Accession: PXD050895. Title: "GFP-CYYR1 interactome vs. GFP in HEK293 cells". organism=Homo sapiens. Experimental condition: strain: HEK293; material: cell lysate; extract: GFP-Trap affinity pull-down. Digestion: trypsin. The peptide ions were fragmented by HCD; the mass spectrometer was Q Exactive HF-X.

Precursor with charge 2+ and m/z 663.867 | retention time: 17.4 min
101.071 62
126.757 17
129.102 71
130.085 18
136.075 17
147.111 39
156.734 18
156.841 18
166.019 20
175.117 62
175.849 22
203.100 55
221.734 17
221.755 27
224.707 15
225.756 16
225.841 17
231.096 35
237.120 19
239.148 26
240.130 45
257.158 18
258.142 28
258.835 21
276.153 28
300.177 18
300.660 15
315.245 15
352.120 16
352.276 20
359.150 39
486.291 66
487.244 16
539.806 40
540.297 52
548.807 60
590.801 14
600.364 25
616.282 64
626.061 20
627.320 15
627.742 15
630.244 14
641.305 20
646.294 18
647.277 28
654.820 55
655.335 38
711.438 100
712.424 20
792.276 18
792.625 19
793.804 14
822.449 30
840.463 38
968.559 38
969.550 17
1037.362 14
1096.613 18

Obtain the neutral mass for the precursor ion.
Using (m/z − 1.00728) × 2, the mass is 1325.719 Da.

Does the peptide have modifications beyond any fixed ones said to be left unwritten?
No, nothing to report.

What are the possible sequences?
TEQKEPKPLEK [99%]

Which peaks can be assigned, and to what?
101.07: immonium Q | 129.10: y1-H2O | 130.09: y1-NH3 | 147.11: y1 | 203.10: a2 | 231.10: b2 | 258.14: y2-H2O | 276.15: y2 | 359.15: b3 | 486.29: y4 | 487.24: b4 | 539.81: y9-H2O 2+ | 540.30: y9-NH3 2+ | 548.81: y9 2+ | 590.80: b10 2+ | 616.28: b5 | 655.34: p-NH3 2+ | 711.44: y6 | 822.45: y7-H2O | 840.46: y7 | 968.56: y8 | 1096.61: y9

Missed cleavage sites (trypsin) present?
1: after K4.

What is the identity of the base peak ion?
m/z 711.438 is due to y6, that is, the last 6 residues (PKPLEK), charge 1+.